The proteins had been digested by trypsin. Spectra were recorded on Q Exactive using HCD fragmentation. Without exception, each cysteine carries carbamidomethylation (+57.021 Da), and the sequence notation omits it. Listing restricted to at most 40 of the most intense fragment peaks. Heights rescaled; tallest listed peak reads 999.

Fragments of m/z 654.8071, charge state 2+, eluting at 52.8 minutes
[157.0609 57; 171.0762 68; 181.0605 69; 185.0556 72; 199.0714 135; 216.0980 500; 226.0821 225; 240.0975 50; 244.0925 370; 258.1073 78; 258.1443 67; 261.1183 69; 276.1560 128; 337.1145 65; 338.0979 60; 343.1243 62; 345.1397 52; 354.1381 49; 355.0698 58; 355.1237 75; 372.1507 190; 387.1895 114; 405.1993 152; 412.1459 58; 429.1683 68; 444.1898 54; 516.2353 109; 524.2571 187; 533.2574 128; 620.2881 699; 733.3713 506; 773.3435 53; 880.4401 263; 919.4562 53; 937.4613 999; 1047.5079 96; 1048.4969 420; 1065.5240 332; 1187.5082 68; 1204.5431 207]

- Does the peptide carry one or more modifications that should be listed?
  None.

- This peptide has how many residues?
  It has 11 residues.

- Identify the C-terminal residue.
  Lysine, i.e. K.

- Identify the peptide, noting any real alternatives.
  NEQGFLSQEEK
Conf.: 99%

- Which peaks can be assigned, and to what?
  m/z 216.0980: a2
m/z 226.0821: b2-H2O
m/z 240.0975: internal-EQ-H2O
m/z 244.0925: b2
m/z 258.1073: internal-EQ
m/z 258.1443: y2-H2O
m/z 276.1560: y2
m/z 345.1397: internal-SQE
m/z 354.1381: b3-H2O
m/z 355.1237: b3-NH3
m/z 372.1507: b3
m/z 387.1895: y3-H2O
m/z 405.1993: y3
m/z 412.1459: b4-NH3
m/z 429.1683: b4
m/z 524.2571: y9-H2O++
m/z 533.2574: y4
m/z 620.2881: y5
m/z 733.3713: y6
m/z 880.4401: y7
m/z 919.4562: y8-H2O
m/z 937.4613: y8
m/z 1047.5079: y9-H2O
m/z 1048.4969: y9-NH3
m/z 1065.5240: y9

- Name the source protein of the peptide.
  RNA ligase (aq_1106, O67191), residues 160 to 170.

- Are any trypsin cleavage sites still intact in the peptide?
  No missed cleavages.